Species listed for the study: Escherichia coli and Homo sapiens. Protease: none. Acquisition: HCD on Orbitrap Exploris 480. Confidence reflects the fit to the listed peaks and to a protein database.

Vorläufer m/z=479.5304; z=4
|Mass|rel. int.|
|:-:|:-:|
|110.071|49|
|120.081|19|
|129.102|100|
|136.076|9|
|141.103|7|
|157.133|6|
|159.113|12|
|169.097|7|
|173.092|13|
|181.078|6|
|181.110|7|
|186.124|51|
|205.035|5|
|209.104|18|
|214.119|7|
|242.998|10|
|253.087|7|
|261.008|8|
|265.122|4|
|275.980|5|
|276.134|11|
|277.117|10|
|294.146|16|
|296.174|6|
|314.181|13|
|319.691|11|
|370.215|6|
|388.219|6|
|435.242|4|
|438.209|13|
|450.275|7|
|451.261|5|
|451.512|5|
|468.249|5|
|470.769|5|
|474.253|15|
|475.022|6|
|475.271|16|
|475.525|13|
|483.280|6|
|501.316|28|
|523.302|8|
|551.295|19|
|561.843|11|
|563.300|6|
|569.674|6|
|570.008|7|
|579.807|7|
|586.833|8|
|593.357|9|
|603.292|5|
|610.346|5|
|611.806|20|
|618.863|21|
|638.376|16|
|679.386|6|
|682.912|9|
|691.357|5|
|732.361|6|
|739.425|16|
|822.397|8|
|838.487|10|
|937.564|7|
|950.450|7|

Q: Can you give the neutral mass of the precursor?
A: The value is 1914.092 Da, the product of (m/z − 1.00728) and 4.

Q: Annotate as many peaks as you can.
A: 501.316 [y5], 638.376 [y6], 319.691 [y6^2], 739.425 [y7], 370.215 [y7^2], 838.487 [y8], 937.564 [y9], 561.843 [y11^2], 618.863 [y12^2], 682.912 [y13^2], 569.674 [y17^3], 593.357 [y18^3], 209.104 [b2], 438.209 [b5], 551.295 [b6], 679.386 [b7], 610.346 [y12-NH3^2], 388.219 [b8-H2O^2], 181.110 [a2], 523.302 [a6], 475.271 [parent-NH3^4], 110.071 [imm(H)], 475.525 [parent-NH3^4 isotope], 570.008 [y17^3 isotope]

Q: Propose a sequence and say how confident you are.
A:
* HAGTALKNGKVVTHGGRVL 99%